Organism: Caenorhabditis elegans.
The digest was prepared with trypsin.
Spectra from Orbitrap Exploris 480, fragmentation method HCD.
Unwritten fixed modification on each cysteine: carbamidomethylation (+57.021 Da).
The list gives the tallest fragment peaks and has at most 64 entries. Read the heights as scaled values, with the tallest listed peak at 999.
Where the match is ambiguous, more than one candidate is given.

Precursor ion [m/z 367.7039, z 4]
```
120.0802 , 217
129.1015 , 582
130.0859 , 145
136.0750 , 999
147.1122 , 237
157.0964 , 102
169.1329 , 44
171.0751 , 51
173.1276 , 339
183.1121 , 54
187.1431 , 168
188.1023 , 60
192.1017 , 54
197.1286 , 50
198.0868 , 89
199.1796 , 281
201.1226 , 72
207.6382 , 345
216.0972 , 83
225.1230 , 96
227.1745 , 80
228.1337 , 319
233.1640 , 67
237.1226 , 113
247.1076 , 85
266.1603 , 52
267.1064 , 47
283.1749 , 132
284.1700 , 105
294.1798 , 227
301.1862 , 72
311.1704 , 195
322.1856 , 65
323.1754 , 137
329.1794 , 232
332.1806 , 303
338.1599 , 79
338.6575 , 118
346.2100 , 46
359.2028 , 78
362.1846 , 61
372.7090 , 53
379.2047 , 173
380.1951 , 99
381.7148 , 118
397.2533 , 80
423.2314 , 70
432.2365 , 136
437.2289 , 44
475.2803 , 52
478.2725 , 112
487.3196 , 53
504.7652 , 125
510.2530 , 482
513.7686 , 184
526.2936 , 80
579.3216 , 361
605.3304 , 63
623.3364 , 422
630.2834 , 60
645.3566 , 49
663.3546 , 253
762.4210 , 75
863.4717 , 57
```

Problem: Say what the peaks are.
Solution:
immonium Y: 136.0750
y1-H2O+: 129.1015
internal-TV-CO: 173.1276
b2+: 228.1337
y5++: 332.1806
y5+: 663.3546
y1+: 147.1122
b3+: 329.1794
b3-H2O+: 311.1704
y8++: 513.7686
y1-NH3+: 130.0859
y5-H2O++: 323.1754
y7++: 432.2365
y8-H2O++: 504.7652
y6++: 381.7148
y2+: 284.1700
internal-NT-H2O: 198.0868
internal-NT: 216.0972
y3+: 397.2533
y4+: 526.2936
y6+: 762.4210
a3+: 301.1862
internal-TV: 201.1226
y7-H2O++: 423.2314
b5+: 605.3304
internal-NT-CO: 188.1023
y7+: 863.4717
internal-TV-H2O: 183.1121
y6-H2O++: 372.7090
y2-H2O+: 266.1603
internal-HE: 267.1064

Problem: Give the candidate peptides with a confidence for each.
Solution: INTIYTVHELHK
ID confidence: 99%

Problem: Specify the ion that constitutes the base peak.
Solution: m/z 136.0750 corresponds to immonium Y, i.e. the immonium ion of tyrosine.

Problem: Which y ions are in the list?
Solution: y1, y2, y3, y4, y5, y6, y7 and y8.